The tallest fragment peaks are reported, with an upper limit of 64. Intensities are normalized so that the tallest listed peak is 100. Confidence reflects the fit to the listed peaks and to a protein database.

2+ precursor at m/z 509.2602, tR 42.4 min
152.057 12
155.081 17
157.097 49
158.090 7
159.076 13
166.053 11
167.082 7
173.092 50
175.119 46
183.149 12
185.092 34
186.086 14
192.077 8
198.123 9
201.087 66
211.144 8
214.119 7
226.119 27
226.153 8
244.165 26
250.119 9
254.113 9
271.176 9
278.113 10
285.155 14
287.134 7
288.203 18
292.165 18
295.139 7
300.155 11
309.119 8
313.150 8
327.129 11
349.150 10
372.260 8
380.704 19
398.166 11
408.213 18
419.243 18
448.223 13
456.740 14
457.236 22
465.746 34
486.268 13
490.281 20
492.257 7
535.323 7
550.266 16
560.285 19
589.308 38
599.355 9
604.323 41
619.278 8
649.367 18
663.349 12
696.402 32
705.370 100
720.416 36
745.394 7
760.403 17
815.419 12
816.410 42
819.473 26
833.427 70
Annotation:
175.119,y1+ +R
288.203,y2+ +L
419.243,y3+ +M
490.281,y4+ +A
604.323,y5+ +N
705.370,y6+ +T
833.427,y7+ +Q
465.746,y8++ +P
185.092,b2+ +SP
313.150,b3+ +Q
158.090,y1-NH3+
271.176,y2-NH3+
815.419,y7-H2O+
816.410,y7-NH3+
408.213,y7-H2O++
456.740,y8-H2O++
457.236,y8-NH3++
167.082,b2-H2O+
295.139,b3-H2O+
157.097,a2+
285.155,a3+
186.086,internal NA
198.123,internal PQ-CO
226.119,internal PQ
287.134,internal TNA
Assignment: SPQTNAMLR
Estimated confidence: confident
Molecular formula: C41H72N14O14S | Theoretical neutral mass: 1016.5073 Da | Error: -1.4 ppm | Organism: Ruegeria pomeroyi | Neutral mass: 1016.506 Da | Order taken from the database: none

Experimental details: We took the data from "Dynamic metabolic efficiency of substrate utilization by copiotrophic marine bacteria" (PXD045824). Species listed for the study: Alteromonas macleodii and Ruegeria pomeroyi DSS-3. The sample: strain: DSS-3; material: cells; medium: glucose + acetate. Cleavage enzyme: trypsin. Note that the instrument was Orbitrap Fusion.